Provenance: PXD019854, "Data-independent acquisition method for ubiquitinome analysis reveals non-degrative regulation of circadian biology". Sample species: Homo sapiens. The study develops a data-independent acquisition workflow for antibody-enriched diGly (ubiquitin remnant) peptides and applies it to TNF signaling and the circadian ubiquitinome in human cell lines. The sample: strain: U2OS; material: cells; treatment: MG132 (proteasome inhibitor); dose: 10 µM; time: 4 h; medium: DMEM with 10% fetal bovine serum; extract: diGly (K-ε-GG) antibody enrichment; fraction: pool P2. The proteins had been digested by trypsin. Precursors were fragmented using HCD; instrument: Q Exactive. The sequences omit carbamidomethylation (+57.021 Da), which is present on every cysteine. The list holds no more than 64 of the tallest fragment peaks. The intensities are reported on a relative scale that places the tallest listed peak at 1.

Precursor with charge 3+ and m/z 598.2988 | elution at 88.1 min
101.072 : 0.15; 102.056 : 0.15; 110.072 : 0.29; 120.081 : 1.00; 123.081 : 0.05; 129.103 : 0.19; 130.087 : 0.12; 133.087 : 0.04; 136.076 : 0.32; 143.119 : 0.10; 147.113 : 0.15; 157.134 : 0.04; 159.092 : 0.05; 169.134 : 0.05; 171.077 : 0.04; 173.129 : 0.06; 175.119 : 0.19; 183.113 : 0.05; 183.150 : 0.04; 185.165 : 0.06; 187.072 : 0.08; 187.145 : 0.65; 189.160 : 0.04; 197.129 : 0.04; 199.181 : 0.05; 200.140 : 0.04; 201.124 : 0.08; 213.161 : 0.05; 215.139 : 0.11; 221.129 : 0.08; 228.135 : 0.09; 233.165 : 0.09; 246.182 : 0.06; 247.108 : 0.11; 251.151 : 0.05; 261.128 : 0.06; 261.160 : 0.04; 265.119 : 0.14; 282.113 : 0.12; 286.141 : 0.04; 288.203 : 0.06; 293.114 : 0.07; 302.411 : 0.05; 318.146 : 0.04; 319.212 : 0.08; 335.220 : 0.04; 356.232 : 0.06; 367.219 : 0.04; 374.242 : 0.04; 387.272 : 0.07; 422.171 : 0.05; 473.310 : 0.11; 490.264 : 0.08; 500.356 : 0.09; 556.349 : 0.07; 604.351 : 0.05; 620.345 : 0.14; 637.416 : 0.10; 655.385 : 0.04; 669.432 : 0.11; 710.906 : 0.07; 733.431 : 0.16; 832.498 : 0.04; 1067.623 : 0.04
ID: EYFSTFGEVLM(ox)VQVK, probability 99%
Precursor error: -0.4 ppm
Share of listed intensity explained: 47%
Bond coverage: 8 of 14
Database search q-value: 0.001
From protein: TAR DNA-binding protein 43 (TARDBP, Q13148)
Residues: 122-136
Taxon: Homo sapiens
Marked peaks: 120.08 (imm. F); 136.08 (imm. Y); 129.10 (y1-H2O); 733.43 (y6); 147.11 (y1); 102.06 (a1); 101.07 (imm. Q); 620.35 (y5); 265.12 (a2); 130.09 (y1-NH3); 473.31 (y4); 669.43 (y6-CH4SO); 556.35 (y5-CH4SO); 293.11 (b2); 246.18 (y2); 356.23 (y3-H2O); 422.17 (b3-H2O); 335.22 (y6-CH4SO(2+)); 367.22 (y6(2+)); 832.50 (y7); 286.14 (internal GEV); 374.24 (y3)